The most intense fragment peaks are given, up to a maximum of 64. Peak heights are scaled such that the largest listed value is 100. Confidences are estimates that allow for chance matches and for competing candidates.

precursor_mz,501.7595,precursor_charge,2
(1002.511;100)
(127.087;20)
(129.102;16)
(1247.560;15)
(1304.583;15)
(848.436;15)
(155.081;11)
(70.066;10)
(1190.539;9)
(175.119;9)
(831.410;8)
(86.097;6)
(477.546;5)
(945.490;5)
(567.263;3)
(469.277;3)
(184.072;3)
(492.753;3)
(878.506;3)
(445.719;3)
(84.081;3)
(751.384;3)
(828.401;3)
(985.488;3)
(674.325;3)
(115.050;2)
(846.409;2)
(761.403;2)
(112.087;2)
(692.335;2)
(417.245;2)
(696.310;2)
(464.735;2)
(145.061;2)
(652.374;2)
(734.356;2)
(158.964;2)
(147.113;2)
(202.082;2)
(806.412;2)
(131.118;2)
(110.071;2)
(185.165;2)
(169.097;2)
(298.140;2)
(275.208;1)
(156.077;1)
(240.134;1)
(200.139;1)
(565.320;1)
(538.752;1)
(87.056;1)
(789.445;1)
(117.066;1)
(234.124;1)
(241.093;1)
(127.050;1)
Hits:
#1 GPPGEAYRR (prob. 0.99)
Mods: none
Precursor error: +0.2 ppm
Matched intensity: 60%
Backbone bonds with an ion: 5 of 8
Protein's organism: Nitrososphaera viennensis
Precursor neutral mass: 1001.504 Da
Stretches of unproven order: G4-E5, A6-R8
Peak identities:
(1002.511;100) (precursor)
(127.087;20) (a2)
(129.102;16) (unassigned)
(1247.560;15) (unassigned)
(1304.583;15) (unassigned)
(848.436;15) (y7)
(155.081;11) (b2)
(70.066;10) (imm P)
(1190.539;9) (unassigned)
(175.119;9) (y1)
(831.410;8) (y7-17)
(86.097;6) (unassigned)
(477.546;5) (unassigned)
(945.490;5) (y8)
(567.263;3) (unassigned)
(469.277;3) (unassigned)
(184.072;3) (unassigned)
(492.753;3) (precursor-18^2)
(878.506;3) (unassigned)
(445.719;3) (unassigned)
(84.081;3) (unassigned)
(751.384;3) (y6)
(828.401;3) (b8)
(985.488;3) (unassigned)
(674.325;3) (internal PGEAYR)
(115.050;2) (unassigned)
(846.409;2) (unassigned)
(761.403;2) (unassigned)
(112.087;2) (imm R-17)
(692.335;2) (unassigned)
(417.245;2) (unassigned)
(696.310;2) (unassigned)
(464.735;2) (y8-17^2)
(145.061;2) (unassigned)
(652.374;2) (unassigned)
(734.356;2) (y6-17)
(158.964;2) (unassigned)
(147.113;2) (unassigned)
(202.082;2) (unassigned)
(806.412;2) (unassigned)
(131.118;2) (unassigned)
(110.071;2) (unassigned)
(185.165;2) (unassigned)
(169.097;2) (unassigned)
(298.140;2) (unassigned)
(275.208;1) (unassigned)
(156.077;1) (unassigned)
(240.134;1) (unassigned)
(200.139;1) (unassigned)
(565.320;1) (y4)
(538.752;1) (unassigned)
(87.056;1) (unassigned)
(789.445;1) (unassigned)
(117.066;1) (unassigned)
(234.124;1) (b3-18)
(241.093;1) (unassigned)
(127.050;1) (unassigned)

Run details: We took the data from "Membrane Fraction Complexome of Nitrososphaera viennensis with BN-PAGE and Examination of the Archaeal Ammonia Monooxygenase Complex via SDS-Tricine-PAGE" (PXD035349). The sample was sourced from Nitrososphaera viennensis EN76. Sample conditions: strain: EN76; material: membrane fraction; medium: freshwater medium with ammonium chloride and pyruvate; setting: continuous bioreactor culture; extract: n-dodecyl-beta-D-maltoside solubilised membrane proteins, gel bands. Digested with trypsin. Instrument | Q Exactive HF. Fragment m/z values are singly charged equivalents where a charge could be assigned, and as recorded otherwise.